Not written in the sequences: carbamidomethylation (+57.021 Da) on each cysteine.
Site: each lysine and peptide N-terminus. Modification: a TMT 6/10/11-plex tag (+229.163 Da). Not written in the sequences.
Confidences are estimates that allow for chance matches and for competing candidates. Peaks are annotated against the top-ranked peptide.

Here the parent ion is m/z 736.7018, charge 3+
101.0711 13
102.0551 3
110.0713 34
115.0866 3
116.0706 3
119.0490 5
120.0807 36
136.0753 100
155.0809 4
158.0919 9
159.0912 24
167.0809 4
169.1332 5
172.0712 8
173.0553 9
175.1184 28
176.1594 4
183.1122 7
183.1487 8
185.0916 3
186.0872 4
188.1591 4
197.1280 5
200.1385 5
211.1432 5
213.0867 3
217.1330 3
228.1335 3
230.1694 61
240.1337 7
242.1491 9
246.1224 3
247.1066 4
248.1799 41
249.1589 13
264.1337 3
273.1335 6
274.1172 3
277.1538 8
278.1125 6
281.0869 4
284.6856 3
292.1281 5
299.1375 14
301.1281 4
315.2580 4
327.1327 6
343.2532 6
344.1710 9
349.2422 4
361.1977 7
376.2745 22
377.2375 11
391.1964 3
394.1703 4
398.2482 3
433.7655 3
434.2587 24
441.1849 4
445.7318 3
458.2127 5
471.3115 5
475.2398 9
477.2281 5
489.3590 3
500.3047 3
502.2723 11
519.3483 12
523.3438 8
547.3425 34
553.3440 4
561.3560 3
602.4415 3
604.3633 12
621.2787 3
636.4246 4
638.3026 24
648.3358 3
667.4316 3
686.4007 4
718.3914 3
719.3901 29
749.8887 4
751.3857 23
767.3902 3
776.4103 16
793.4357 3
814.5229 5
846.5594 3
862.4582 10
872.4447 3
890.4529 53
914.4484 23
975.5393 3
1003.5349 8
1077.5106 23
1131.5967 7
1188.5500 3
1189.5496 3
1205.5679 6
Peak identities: [(175.1184, "y1"), (361.1977, "y2"), (475.2398, "y3"), (638.3026, "y4"), (751.3857, "y5"), (914.4484, "y6"), (1077.5106, "y7"), (1205.5679, "y8"), (377.2375, "b1"), (434.2587, "b2"), (547.3425, "b3"), (604.3633, "b4"), (719.3901, "b5"), (776.4103, "b6"), (890.4529, "b7"), (1003.5349, "b8"), (1131.5967, "b9"), (158.0919, "y1-17"), (344.1710, "y2-17"), (458.2127, "y3-17"), (621.2787, "y4-17"), (1188.5500, "y8-17"), (872.4447, "b7-18"), (349.2422, "a1"), (519.3483, "a3"), (862.4582, "a7"), (975.5393, "a8"), (172.0712, "int GN"), (173.0553, "int GD"), (200.1385, "int NL-28"), (228.1335, "int NL"), (242.1491, "int LQ"), (249.1589, "int YL-28"), (264.1337, "int QY-28"), (273.1335, "int NW-28"), (277.1538, "int YL"), (278.1125, "int YN"), (292.1281, "int QY"), (299.1375, "int YY-28"), (301.1281, "int NW"), (327.1327, "int YY"), (391.1964, "int LYN"), (101.0711, "immonium Q"), (120.0807, "immonium F"), (136.0753, "immonium Y"), (159.0912, "immonium W"), (230.1694, "intact tag"), (1189.5496, "y8-17 isotope")]
ID: FGIGDGNLQYYLYNWR [confident, 99%]
Modifications: only the fixed ones; Precursor error: -7.6 ppm; Bonds covered: 15 of 15; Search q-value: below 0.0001; Source protein: Glycylpeptide N-tetradecanoyltransferase 2 (Nmt2, O70311); Residues: 500-515; Measured neutral mass: 2207.084 Da

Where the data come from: The sample derives from Mus musculus. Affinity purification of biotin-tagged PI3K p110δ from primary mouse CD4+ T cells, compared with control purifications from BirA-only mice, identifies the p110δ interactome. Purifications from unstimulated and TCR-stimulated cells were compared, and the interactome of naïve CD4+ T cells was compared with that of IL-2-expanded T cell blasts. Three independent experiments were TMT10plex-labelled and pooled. Conditions of this sample: material: CD4+ T cell blasts; extract: streptavidin affinity purification; mixed: p110δ-AviTag vs control pull-down, unstimulated vs TCR-stimulated. The peptides result from digestion with trypsin. MS/MS on Q Exactive Plus, fragmentation by HCD.